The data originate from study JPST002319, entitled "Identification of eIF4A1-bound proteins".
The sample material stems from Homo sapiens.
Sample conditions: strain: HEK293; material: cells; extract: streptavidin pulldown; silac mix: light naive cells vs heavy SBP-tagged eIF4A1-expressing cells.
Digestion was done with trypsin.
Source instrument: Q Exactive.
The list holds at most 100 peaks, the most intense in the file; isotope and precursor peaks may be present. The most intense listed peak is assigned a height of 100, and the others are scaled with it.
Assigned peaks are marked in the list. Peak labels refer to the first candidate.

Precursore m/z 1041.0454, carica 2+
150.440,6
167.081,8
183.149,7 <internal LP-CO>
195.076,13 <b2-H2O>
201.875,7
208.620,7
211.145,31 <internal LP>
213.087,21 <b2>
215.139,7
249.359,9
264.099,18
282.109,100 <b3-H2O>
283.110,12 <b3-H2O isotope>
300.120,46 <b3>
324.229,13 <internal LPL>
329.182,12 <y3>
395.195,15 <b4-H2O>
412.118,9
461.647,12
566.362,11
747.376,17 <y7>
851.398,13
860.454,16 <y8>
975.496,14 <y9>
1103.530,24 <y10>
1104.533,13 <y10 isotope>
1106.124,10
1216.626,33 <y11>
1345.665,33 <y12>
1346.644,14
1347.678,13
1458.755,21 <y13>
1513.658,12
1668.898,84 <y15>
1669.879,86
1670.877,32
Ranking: {"DPSLPLLELQDIMTSVSGR[Label:13C(6)15N(4)]": "confident"}
PTMs: a heavy SILAC label on R19; Molecular formula: C83[13C]6H151N19[15N]4O31S; Calculated mass: 2080.0750 Da; Mass error: +0.6 ppm; Bonds covered: 11 of 18; Protein's organism: Homo sapiens; Neutral mass: 2080.076 Da